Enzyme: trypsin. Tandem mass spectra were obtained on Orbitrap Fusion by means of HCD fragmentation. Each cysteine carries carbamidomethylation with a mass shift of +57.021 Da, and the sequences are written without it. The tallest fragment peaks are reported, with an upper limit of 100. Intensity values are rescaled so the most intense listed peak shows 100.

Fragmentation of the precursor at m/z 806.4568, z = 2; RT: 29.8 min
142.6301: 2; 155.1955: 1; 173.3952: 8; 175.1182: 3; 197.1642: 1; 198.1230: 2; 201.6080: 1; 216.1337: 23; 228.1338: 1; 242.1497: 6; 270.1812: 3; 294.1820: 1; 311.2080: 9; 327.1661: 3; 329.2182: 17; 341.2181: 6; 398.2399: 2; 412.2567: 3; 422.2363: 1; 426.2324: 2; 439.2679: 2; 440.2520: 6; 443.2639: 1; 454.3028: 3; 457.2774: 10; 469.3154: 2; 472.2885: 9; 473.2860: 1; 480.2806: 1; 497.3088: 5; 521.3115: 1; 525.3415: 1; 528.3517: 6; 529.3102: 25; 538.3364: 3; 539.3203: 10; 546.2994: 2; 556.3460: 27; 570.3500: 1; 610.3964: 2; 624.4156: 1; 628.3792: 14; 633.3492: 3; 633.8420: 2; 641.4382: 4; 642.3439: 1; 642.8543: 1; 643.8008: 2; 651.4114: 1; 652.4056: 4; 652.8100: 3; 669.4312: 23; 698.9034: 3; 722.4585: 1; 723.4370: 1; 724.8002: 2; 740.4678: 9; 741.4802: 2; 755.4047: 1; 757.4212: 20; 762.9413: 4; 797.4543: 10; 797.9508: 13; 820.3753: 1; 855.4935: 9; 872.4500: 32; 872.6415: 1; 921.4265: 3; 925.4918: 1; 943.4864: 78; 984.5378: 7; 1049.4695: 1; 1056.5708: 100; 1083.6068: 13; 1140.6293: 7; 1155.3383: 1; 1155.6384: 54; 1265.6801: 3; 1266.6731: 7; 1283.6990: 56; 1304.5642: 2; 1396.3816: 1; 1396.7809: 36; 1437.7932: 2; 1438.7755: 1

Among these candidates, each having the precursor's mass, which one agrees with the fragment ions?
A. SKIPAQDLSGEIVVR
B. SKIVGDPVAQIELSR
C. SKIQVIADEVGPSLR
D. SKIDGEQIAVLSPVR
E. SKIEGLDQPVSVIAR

Answer: C
b and y ion matches: 10 for A, 9 for B, 23 for C, 9 for D and 10 for E.

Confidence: 0.99
Assigned peaks: y1 at 175.1182, b2-H2O at 198.1230, b2 at 216.1337, QV internal at 228.1338, IQ internal at 242.1497, b3-H2O at 311.2080, b3 at 329.2182, IQV internal at 341.2181, QVIA internal at 412.2567, b4-H2O at 439.2679, b4-NH3 at 440.2520, IQVI internal at 454.3028, b4 at 457.2774, KIQV internal at 469.3154, y4 at 472.2885, a5 at 528.3517, y5 at 529.3102, b5-H2O at 538.3364, b5-NH3 at 539.3203, b5 at 556.3460, y6 at 628.3792, y12-H2O^2+ at 633.3492, y12-NH3^2+ at 633.8420, a6 at 641.4382, b6-NH3 at 652.4056, b6 at 669.4312, b7-H2O at 722.4585, b7-NH3 at 723.4370, b7 at 740.4678, y7 at 757.4212, y14^2+ at 762.9413, precursor-H2O^2+ at 797.4543, precursor-NH3^2+ at 797.9508, b8 at 855.4935, y8 at 872.4500, y9 at 943.4864, b9 at 984.5378, y10 at 1056.5708, b10 at 1083.6068, b11 at 1140.6293, y11 at 1155.6384, y12-H2O at 1265.6801, y12-NH3 at 1266.6731, y12 at 1283.6990, y13 at 1396.7809, b14 at 1437.7932